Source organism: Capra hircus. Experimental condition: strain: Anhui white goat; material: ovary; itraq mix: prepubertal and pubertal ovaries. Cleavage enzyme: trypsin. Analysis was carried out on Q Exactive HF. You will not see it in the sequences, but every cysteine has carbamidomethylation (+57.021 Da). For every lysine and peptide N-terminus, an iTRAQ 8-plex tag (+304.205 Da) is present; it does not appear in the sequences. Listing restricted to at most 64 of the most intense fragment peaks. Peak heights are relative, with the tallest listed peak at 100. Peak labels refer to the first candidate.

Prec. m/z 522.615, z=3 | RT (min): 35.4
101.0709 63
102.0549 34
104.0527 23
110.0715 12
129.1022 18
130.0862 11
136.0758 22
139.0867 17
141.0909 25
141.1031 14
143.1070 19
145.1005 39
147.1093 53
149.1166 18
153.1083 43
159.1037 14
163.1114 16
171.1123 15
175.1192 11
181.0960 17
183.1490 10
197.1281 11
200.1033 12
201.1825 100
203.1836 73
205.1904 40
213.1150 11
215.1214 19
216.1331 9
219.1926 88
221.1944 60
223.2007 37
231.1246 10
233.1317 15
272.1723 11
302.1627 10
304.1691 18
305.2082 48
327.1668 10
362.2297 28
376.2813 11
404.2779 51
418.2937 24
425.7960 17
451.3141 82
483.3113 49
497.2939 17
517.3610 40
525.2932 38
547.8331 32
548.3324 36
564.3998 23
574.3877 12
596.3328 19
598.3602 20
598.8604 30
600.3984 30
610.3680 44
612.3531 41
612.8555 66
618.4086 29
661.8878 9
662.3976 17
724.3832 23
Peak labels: y1 = 175.1192 | y2 = 272.1723 | y5 = 610.3680 | b1 = 362.2297 | b2 = 525.2932 | b3 = 596.3328 | b4 = 724.3832 | a2 = 497.2939 | Imm-Q = 101.0709 | Imm-M = 104.0527 | Imm-Y = 136.0758
Best candidate: GYAQMTPIQPR (confidence 0.90)
Modifications: only the fixed ones; Chemical formula: C62[13C]7H112N19[15N]O19S; Theoretical neutral mass: 1564.8339 Da; Intensity explained: 16%; Bond coverage: 7 of 10; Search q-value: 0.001; Measured neutral mass: 1564.823 Da